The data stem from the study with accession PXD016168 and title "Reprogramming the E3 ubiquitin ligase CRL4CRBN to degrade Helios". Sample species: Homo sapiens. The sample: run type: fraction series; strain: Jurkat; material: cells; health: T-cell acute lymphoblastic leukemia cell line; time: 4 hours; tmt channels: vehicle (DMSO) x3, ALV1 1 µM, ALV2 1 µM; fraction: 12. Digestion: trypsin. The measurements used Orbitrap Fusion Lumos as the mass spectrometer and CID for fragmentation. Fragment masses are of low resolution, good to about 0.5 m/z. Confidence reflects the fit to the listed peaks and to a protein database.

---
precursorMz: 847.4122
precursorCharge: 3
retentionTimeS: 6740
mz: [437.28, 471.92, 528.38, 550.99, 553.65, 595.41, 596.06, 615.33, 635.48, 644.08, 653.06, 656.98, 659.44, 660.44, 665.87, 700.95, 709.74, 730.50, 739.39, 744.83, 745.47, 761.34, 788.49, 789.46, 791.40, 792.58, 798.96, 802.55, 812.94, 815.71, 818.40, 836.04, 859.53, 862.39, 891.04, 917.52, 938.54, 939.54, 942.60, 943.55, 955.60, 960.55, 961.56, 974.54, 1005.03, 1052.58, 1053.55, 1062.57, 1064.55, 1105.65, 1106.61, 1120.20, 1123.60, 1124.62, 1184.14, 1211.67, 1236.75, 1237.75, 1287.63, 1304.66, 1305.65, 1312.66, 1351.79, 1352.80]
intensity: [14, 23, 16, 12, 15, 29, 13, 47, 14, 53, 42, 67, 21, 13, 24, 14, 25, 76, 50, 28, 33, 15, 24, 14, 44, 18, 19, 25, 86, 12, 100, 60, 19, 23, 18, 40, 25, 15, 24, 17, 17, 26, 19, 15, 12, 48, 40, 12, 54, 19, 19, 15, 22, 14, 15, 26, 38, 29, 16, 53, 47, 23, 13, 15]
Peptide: (+229.16)-NLAMEATYIN(+0.98)HNFSQQC(+57.02)LR
Certainty: fairly high
Other contenders: (+229.16)-NLAMEATYINHN(+0.98)FSQQC(+57.02)LR (very low)
Localization is not certain.
Chemical formula: C106[13C]4H171N30[15N]O34S2 | Theoretical neutral mass: 2539.2151 Da | Cleavages seen: 11 of 18 | Taxon: Homo sapiens | Neutral mass: 2539.215 Da
Fragment assignments (top candidate): 791.40 (y6), 938.54 (y7), 1052.58 (y8), 595.41 (y9^2), 1304.66 (y10), 653.06 (y10^2), 709.74 (y11^2), 528.38 (b3), 659.44 (b4), 788.49 (b5), 859.53 (b6), 960.55 (b7), 1123.60 (b8), 1236.75 (b9), 1351.79 (b10), 744.83 (b11^2), 1287.63 (y10-NH3), 942.60 (b7-H2O), 1105.65 (b8-H2O), 789.46 (b5 isotope), 792.58 (y6 isotope), 939.54 (y7 isotope), 961.56 (b7 isotope), 1053.55 (y8 isotope), 1124.62 (b8 isotope), 1237.75 (b9 isotope), 1305.65 (y10 isotope)